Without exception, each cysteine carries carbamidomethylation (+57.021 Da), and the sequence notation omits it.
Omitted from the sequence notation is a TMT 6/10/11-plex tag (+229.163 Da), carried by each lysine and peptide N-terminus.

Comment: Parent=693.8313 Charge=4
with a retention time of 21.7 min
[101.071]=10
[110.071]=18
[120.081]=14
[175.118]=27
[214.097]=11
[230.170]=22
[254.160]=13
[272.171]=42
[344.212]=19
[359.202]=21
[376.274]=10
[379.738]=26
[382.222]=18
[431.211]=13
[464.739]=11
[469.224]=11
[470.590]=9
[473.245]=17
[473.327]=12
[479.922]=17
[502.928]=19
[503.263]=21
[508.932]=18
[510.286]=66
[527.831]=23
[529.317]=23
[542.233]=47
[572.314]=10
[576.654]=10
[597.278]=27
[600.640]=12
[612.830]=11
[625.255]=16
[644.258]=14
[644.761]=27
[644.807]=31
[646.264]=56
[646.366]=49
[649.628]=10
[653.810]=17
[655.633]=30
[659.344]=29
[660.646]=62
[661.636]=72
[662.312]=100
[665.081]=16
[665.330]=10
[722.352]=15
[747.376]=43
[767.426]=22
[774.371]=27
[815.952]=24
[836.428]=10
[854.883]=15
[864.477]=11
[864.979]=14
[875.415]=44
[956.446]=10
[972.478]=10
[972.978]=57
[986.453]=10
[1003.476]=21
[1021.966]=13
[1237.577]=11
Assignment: NPS[Phospho]PRPPGTHGQSFQTDSVNPSR
Reliability: 0.98
Chemical formula: C111[13C]4H180N36[15N]O41P; Monoisotopic mass: 2771.2980 Da; Error: -0.7 ppm; Share of listed intensity explained: 28%; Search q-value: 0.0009; Protein's organism: Danio rerio; Measured neutral mass: 2771.296 Da
Ion assignments:
[101.071]=10 "Imm-Q"
[110.071]=18 "Imm-H"
[120.081]=14 "Imm-F"
[175.118]=27 "y1"
[214.097]=11 "n/a"
[230.170]=22 "whole tag"
[254.160]=13 "n/a"
[272.171]=42 "n/a"
[344.212]=19 "b1"
[359.202]=21 "y3"
[376.274]=10 "n/a"
[379.738]=26 "n/a"
[382.222]=18 "b5-H3PO4^2"
[431.211]=13 "b5^2"
[464.739]=11 "n/a"
[469.224]=11 "n/a"
[470.590]=9 "n/a"
[473.245]=17 "y4"
[473.327]=12 "n/a"
[479.922]=17 "n/a"
[502.928]=19 "n/a"
[503.263]=21 "n/a"
[508.932]=18 "n/a"
[510.286]=66 "b3-H3PO4"
[527.831]=23 "n/a"
[529.317]=23 "n/a"
[542.233]=47 "n/a"
[572.314]=10 "y5"
[576.654]=10 "n/a"
[597.278]=27 "n/a"
[600.640]=12 "n/a"
[612.830]=11 "n/a"
[625.255]=16 "n/a"
[644.258]=14 "n/a"
[644.761]=27 "n/a"
[644.807]=31 "n/a"
[646.264]=56 "n/a"
[646.366]=49 "n/a"
[649.628]=10 "n/a"
[653.810]=17 "n/a"
[655.633]=30 "n/a"
[659.344]=29 "y6"
[660.646]=62 "n/a"
[661.636]=72 "n/a"
[662.312]=100 "n/a"
[665.081]=16 "n/a"
[665.330]=10 "n/a"
[722.352]=15 "y20^3"
[747.376]=43 "n/a"
[767.426]=22 "n/a"
[774.371]=27 "y7"
[815.952]=24 "n/a"
[836.428]=10 "b14-H3PO4^2"
[854.883]=15 "n/a"
[864.477]=11 "n/a"
[864.979]=14 "n/a"
[875.415]=44 "y8"
[956.446]=10 "y18^2"
[972.478]=10 "n/a"
[972.978]=57 "n/a"
[986.453]=10 "y9-NH3"
[1003.476]=21 "y9"
[1021.966]=13 "n/a"
[1237.577]=11 "y11"

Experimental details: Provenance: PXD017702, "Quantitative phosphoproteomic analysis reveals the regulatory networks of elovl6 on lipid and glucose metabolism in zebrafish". The biological source of the sample is Danio rerio. Sample conditions: material: liver; extract: IMAC phosphopeptide enrichment; tmt mix: wild type and elovl6 knockout livers. Protease: trypsin. Instrument used: Q Exactive Plus. Fragmentation used: HCD.